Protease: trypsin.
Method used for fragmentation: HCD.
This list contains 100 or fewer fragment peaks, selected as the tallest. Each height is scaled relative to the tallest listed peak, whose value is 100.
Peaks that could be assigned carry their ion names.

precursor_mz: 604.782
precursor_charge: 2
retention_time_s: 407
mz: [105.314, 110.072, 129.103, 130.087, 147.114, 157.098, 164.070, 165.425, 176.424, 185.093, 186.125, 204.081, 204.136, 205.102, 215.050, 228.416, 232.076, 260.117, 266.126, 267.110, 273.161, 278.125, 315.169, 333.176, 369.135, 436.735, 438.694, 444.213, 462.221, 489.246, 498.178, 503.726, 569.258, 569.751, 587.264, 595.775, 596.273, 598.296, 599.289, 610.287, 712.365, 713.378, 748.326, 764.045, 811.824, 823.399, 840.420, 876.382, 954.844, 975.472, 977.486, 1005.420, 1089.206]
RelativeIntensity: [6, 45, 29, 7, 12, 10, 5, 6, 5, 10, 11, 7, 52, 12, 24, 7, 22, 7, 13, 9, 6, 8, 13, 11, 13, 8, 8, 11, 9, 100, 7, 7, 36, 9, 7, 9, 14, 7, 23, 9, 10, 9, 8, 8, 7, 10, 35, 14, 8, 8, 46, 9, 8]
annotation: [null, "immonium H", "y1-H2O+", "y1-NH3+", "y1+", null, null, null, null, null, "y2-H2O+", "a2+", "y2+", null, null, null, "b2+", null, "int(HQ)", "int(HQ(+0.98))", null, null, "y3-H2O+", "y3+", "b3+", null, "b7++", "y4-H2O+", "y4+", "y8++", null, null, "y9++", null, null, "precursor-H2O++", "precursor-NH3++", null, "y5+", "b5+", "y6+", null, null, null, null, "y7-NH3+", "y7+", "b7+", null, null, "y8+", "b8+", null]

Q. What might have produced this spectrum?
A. AC(+57.02)HQLHQ(+0.98)EGK [95%]

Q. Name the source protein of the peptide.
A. Aldo-keto reductase family 7 member A3 (AKR7A3, O95154), residues 127 to 136; the same sequence is also encoded elsewhere (other genes: 1).